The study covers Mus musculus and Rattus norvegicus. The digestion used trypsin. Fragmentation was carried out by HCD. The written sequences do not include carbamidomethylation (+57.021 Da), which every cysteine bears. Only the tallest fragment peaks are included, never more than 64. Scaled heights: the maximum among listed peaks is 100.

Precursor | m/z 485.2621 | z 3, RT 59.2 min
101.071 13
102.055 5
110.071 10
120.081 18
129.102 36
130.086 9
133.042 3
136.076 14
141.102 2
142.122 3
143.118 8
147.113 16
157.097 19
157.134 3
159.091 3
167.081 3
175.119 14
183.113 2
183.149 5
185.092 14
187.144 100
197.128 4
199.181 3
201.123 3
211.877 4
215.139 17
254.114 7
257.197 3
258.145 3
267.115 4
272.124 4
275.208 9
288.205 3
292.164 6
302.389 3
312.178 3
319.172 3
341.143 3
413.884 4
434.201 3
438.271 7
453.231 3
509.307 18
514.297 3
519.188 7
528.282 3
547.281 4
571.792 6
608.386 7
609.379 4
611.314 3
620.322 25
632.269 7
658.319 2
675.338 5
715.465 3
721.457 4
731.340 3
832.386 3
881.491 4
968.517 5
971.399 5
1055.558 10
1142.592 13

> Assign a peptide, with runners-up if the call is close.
{"TLPSSSCLVAYKK": "99%"}

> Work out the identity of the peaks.
129.102 = y1-H2O | 130.086 = y1-NH3 | 133.042 = immonium C(cam) | 136.076 = immonium Y | 147.113 = y1 | 157.097 = internal-PS-CO | 167.081 = internal-PS-H2O | 185.092 = internal-PS | 187.144 = a2 | 197.128 = b2-H2O | 215.139 = b2 | 254.114 = internal-PSS-H2O | 257.197 = y2-H2O | 272.124 = internal-PSS | 275.208 = y2 | 292.164 = internal-YK | 413.884 = y11^3 | 438.271 = y3 | 509.307 = y4 | 519.188 = internal-PSSSC | 528.282 = y9^2 | 571.792 = y10^2 | 611.314 = y11-H2O^2 | 620.322 = y11^2 | 632.269 = internal-PSSSCL | 721.457 = y6 | 881.491 = y7 | 968.517 = y8 | 1055.558 = y9 | 1142.592 = y10